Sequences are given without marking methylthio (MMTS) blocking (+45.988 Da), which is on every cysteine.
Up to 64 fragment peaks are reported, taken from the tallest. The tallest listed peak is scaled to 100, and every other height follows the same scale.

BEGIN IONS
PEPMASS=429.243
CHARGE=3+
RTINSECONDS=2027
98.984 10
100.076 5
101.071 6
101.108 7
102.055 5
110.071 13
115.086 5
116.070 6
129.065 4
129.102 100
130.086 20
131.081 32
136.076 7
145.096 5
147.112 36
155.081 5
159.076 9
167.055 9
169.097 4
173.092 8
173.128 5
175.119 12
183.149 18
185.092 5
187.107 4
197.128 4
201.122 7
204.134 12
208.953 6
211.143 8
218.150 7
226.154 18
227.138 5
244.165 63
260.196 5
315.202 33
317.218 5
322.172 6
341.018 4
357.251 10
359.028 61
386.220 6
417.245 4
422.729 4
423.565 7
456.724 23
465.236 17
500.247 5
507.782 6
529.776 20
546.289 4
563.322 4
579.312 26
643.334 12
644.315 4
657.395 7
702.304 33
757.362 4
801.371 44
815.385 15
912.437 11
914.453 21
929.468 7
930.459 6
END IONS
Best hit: KVVDRESDIPK
How sure: near certain, 99%
Other possibilities: none
Modifications: none | Chemical formula: C55H96N16O19 | Calculated mass: 1284.7038 Da | Bond coverage: 6 of 10 | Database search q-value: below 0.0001 | From protein: Proteasome subunit beta type-7 (PRE4, P30657) | Residues whose order the peaks leave open: V3-D4, R5-D8
Assigned peaks:
147.112,y1+ +K
244.165,y2+ +P
357.251,y3+ +I
422.729,y7++
529.776,y9++ +VD
579.312,y10++ +V
929.468,b8+
465.236,b8++
129.102,y1-H2O+
130.086,y1-NH3+
226.154,y2-H2O+
227.138,y2-NH3+
211.143,b2-NH3+
912.437,b8-NH3+
456.724,b8-NH3++
101.108,a1+
423.565,prec-NH3+++
500.247,internal-VDRE
102.055,imm. E

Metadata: Taxonomy: Saccharomyces cerevisiae. The sample: material: whole cell lysate, affinity pulldown eluate; medium: YPD; time: mid-exponential phase. Proteolytic enzyme: trypsin. Note that the instrument was Q Exactive.